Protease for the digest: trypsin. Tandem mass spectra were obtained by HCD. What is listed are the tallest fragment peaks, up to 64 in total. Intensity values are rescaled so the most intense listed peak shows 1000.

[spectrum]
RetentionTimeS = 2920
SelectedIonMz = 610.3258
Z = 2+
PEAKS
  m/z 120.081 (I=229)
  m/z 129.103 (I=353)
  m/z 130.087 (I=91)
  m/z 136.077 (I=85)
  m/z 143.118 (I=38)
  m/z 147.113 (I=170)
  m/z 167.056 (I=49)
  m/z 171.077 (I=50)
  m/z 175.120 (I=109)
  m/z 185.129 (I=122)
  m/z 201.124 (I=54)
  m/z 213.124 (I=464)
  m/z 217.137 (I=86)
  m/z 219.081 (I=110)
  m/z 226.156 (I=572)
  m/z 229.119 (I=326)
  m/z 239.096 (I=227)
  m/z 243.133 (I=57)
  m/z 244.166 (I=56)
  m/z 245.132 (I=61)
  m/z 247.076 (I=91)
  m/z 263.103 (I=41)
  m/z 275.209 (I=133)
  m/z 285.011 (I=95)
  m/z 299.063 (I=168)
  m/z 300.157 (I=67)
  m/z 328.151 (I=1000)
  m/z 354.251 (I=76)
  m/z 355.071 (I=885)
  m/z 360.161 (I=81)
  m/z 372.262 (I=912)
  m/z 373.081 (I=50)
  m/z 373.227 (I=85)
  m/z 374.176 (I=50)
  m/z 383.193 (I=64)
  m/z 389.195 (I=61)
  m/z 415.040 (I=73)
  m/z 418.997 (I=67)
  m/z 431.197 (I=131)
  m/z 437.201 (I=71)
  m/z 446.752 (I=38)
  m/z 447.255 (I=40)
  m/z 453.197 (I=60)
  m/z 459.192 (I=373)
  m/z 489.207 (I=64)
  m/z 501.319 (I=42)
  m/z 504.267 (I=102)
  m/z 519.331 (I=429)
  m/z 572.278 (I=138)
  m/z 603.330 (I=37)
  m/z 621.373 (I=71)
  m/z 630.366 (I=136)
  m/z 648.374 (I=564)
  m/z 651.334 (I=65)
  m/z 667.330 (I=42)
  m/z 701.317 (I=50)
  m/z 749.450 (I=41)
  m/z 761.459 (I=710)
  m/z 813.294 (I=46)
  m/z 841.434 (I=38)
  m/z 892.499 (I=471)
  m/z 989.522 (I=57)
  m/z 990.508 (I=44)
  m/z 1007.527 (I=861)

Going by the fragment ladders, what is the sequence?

The precursor ion (m/z 610.3258, charge 2+) has a neutral mass of 1218.637 Da.

y ions in order from the C-terminus, measured from water plus a proton (19.018):
y1 147.113: +128.095 = K
y2 275.209: +128.096 = K
y3 372.262: +97.053 = P
y4 519.331: +147.069 = F
y5 648.374: +129.043 = E
y6 761.459: +113.085 = L/I
y7 892.499: +131.040 = M
y8 1007.527: +115.028 = D
Remainder from the last y ion to MH+: 212.12 = an unread stretch

b series from the N-terminal end, starting value H+ (1.007):
b? 213.124: +212.117 = an unread stretch
b? 328.151: +115.027 = D
b? 459.192: +131.041 = M
b? 572.278: +113.086 = L/I
b? 701.317: +129.039 = E

These singly charged ions give only part of the sequence: <gap 212.117>DMLEFPKK. Each L may be isoleucine.

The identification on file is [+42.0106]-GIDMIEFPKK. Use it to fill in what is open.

[+42.0106]-GI accounts for the 212.117 gap (calc. 212.116).
The whole peptide comes to 1218.632 Da, against 1218.637 measured.

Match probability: 0.99
Fragment annotation: 147.113 [y1], 275.209 [y2], 372.262 [y3], 519.331 [y4], 648.374 [y5], 761.459 [y6], 892.499 [y7], 446.752 [y7^2], 1007.527 [y8], 504.267 [y8^2], 213.124 [b2], 328.151 [b3], 459.192 [b4], 572.278 [b5], 701.317 [b6], 129.103 [y1-H2O], 130.087 [y1-NH3], 354.251 [y3-H2O], 501.319 [y4-H2O], 630.366 [y5-H2O], 989.522 [y8-H2O], 990.508 [y8-NH3], 185.129 [a2], 300.157 [a3], 431.197 [a4], 201.124 [internal ID-CO], 217.137 [internal MI-CO], 219.081 [internal DM-CO], 226.156 [internal PK], 229.119 [internal ID], 243.133 [internal IE], 245.132 [internal MI], 247.076 [internal DM], 360.161 [internal IDM], 373.227 [internal FPK], 374.176 [internal MIE], 489.207 [internal DMIE], 120.081 [imm(F)], 447.255 [y7^2 iso1]